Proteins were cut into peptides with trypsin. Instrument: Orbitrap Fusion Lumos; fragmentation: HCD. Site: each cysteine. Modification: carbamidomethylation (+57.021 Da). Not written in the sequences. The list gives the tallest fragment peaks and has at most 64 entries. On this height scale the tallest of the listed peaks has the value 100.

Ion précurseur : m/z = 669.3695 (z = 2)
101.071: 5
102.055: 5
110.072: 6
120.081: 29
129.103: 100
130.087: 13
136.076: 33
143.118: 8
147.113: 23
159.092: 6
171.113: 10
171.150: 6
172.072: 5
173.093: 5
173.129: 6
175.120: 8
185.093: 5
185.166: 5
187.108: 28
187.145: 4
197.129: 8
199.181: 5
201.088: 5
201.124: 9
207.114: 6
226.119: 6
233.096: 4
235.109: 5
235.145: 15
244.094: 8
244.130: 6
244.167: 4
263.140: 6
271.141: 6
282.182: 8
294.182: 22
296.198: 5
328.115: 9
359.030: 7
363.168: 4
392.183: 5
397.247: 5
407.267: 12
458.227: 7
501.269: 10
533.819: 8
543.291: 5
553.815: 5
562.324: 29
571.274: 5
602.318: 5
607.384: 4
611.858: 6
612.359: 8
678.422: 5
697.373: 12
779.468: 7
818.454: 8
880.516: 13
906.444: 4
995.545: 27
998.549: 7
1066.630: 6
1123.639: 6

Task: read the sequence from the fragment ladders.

In neutral form, the 2+ precursor at m/z 669.3695 has a mass of 1336.724 Da.

y fragments, read from the C-terminus, starting with one water and one proton (19.018):
y1 147.113: +128.095 = K
y2 294.182: +147.069 = F
y3 407.267: +113.085 = L/I
y5 607.384: +200.117 = a gap that fits L/I + S, or T + V (order open)
y6 678.422: +71.038 = A
y7 779.468: +101.046 = T
y8 880.516: +101.048 = T
y9 995.545: +115.029 = D
y10 1123.639: +128.094 = K
End of the y ladder to MH+: 214.09 = a gap that fits D + V (order open)

These singly charged ions give only part of the sequence: [214.09]KDTTA[200.117]LFK. I and L are not distinguished.

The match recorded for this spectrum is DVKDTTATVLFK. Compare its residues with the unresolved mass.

The gap of 214.09 is DV, calculated 214.095.
The gap of 200.117 is TV, calculated 200.116.
The whole peptide comes to 1336.724 Da, against 1336.724 measured.

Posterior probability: 0.99
Ion assignments: imm F 120.081 | y1-H2O+ 129.103 | y1-NH3+ 130.087 | y1+ 147.113 | a2+ 187.108 | y2+ 294.182 | y3+ 407.267 | b4+ 458.227 | y10-NH3++ 553.815 | y10++ 562.324 | y5+ 607.384 | y11++ 611.858 | y11++ iso1 612.359 | y6+ 678.422 | y7+ 779.468 | y8+ 880.516 | y9+ 995.545 | y10+ 1123.639